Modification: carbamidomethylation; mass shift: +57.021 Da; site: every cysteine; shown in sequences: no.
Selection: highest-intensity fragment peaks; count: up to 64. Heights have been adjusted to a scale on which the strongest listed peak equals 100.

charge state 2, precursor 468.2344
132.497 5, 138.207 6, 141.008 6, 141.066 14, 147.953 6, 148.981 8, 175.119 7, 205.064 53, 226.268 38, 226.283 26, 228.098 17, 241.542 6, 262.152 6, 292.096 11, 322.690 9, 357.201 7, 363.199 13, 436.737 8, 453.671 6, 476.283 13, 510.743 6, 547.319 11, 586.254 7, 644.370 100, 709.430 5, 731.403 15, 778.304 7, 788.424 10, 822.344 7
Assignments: b2-CH4SO at 141.066; y1 at 175.119; b2 at 205.064; b3-CH4SO at 228.098; y2 at 262.152; b3 at 292.096; y6^2 at 322.690; y7-H2O^2 at 357.201; y3 at 363.199; y4 at 476.283; y5 at 547.319; y6 at 644.370; y7 at 731.403; y8 at 788.424
Match: M[Oxidation]GSPALTSR, probability 99%
Molecular formula: C37H66N12O14S
Theoretical neutral mass: 934.4542 Da
Share of listed intensity explained: 66%
Bond coverage: 8 of 8
Protein match: Serine hydroxymethyltransferase (shmt, Q8W4V3)
Protein positions: 438-446
Species: Chlamydomonas reinhardtii
Neutral mass: 934.454 Da

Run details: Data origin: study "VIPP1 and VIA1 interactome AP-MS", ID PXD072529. The study's record names Synechocystis sp. PCC 6803 and Chlamydomonas reinhardtii. The sample: extract: co-immunoprecipitation eluate, in-gel trypsin digest. The proteins underwent trypsin digestion. Precursor fragmentation: HCD.